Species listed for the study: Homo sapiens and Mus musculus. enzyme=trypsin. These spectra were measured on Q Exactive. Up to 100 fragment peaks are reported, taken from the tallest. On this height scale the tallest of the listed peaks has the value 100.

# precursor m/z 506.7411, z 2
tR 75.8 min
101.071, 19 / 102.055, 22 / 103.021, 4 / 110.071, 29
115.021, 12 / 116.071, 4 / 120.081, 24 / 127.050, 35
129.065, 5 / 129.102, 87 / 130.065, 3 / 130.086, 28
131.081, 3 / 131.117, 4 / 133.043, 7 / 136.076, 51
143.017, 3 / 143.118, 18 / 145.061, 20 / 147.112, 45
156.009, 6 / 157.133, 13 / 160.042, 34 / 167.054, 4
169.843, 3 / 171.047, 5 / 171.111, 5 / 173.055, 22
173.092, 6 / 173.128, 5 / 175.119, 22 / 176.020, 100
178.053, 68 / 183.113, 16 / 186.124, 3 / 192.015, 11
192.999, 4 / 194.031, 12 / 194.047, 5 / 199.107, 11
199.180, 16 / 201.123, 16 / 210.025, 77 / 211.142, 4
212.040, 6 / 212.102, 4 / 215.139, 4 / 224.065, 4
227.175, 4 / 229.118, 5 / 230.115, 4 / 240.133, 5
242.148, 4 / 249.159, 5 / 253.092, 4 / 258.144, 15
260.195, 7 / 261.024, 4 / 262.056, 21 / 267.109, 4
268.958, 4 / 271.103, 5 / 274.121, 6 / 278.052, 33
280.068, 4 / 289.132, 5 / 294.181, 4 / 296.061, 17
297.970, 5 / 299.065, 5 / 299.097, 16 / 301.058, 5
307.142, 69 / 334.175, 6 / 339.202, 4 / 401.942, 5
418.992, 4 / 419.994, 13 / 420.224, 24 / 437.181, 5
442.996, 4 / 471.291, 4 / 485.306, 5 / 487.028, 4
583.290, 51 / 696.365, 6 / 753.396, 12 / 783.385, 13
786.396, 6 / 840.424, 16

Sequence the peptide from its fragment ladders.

Precursor (2+) at m/z 506.7411: neutral mass 1011.468 Da.

For the y series, read from the C-terminus and start from water plus a proton (19.018):
y1 147.112: +128.094 = K
y2 307.142: +160.030 = C(+57.02)
y3 420.224: +113.082 = L/I
y4 583.290: +163.066 = Y
y5 696.365: +113.075 = L/I
y6 753.396: +57.031 = G
y7 840.424: +87.028 = S
From the final y ion to the full peptide (MH+): 172.05 = a gap that may be D + G (this step gives no order)

Sequence with mass gaps: [gap 172.05]SGLYLC[Carbamidomethyl]K. Any L could be I.

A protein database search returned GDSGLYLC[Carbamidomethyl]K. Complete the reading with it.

172.05 = GD (calculated 172.048)
Whole peptide: calculated 1011.470 Da, measured 1011.468.

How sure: confident
Peak labels: [(147.112, "y1+"), (307.142, "y2+"), (420.224, "y3+"), (583.290, "y4+"), (696.365, "y5+"), (753.396, "y6+"), (840.424, "y7+"), (173.055, "b2+"), (129.102, "y1-H2O+"), (130.086, "y1-NH3+"), (289.132, "y2-H2O+"), (299.097, "b4-H2O+"), (145.061, "a2+"), (240.133, "int SGL-H2O"), (258.144, "int SGL"), (334.175, "int GLY"), (437.181, "int YLC[Carbamidomethyl]"), (133.043, "immonium C(cam)"), (136.076, "immonium Y")]